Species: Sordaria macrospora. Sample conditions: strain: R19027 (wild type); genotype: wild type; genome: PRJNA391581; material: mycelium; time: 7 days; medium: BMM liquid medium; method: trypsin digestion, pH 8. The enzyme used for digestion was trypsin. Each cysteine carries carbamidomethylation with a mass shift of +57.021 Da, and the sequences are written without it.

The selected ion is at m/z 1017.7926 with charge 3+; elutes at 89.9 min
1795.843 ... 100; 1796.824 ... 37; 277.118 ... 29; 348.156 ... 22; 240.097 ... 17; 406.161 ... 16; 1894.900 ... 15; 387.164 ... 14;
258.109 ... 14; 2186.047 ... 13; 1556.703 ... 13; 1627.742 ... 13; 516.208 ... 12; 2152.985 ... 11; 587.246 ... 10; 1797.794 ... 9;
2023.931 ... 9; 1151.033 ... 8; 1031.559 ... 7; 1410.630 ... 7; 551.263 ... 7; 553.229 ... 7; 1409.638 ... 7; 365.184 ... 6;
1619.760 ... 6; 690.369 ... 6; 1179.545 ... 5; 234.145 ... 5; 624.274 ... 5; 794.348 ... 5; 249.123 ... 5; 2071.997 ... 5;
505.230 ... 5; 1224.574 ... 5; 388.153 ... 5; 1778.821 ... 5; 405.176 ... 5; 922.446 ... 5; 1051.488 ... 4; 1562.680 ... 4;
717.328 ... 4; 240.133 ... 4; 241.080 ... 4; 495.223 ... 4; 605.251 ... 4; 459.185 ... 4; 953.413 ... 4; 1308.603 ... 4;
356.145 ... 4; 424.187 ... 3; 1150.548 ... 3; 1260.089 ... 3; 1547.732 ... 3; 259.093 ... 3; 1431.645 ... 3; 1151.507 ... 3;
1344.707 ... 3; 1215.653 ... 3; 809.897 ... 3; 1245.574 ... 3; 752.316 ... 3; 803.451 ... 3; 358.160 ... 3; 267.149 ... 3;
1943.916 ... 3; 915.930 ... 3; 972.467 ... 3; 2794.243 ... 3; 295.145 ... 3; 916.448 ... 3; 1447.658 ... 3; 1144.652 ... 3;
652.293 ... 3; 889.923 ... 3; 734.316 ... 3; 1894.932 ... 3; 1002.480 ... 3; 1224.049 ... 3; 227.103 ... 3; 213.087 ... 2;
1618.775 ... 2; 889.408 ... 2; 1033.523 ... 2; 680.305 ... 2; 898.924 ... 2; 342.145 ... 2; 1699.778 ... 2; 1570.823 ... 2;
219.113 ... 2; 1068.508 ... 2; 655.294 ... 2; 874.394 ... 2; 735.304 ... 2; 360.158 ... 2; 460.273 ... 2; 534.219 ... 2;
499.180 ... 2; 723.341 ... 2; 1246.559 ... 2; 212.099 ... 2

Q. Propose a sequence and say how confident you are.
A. EQFEAFFEEVPAAFTEQEKNEWMSK
Posterior probability: 99%

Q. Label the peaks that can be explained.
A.
219.113 internal AF
234.145 y2
240.097 b2-H2O
240.133 internal PAA
241.080 b2-NH3
249.123 internal FT
258.109 b2
259.093 internal EE
267.149 internal FF-CO
277.118 internal FE
295.145 internal FF
348.156 y3-NH3
358.160 internal EEV
365.184 y3
387.164 b3-H2O
388.153 b3-NH3
405.176 b3
406.161 internal FEE
424.187 internal FFE
495.223 internal FEAF
505.230 internal FEEV
516.208 b4-H2O
534.219 b4
551.263 y4
553.229 internal FFEE
587.246 b5-H2O
605.251 b5
680.305 y5
734.316 b6-H2O
735.304 b6-NH3
752.316 b6
794.348 y6
889.408 y15-H2O^2
922.446 y7
1051.488 y8
1179.545 y9
1224.049 y20^2
1308.603 y10
1409.638 y11
1410.630 y11 13C
1556.703 y12
1627.742 y13
1778.821 y15-NH3
1795.843 y15
1894.900 y16
2023.931 y17
2152.985 y18
2794.243 y23

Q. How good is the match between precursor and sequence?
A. Compared with the calculated m/z (1017.7954), the error amounts to -2.8 ppm.

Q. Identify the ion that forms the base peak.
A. The peak at m/z 1795.843 is the ion y15, which here means the last 15 residues (PAAFTEQEKNEWMSK), charge 1+.

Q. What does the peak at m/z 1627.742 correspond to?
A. It is y13 at m/z 1627.742: the last 13 residues (AFTEQEKNEWMSK), charge 1+.

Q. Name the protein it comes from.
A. MGS-like domain-containing protein (SMACR_05730, A0A8S8ZBR0), residues 508 to 532.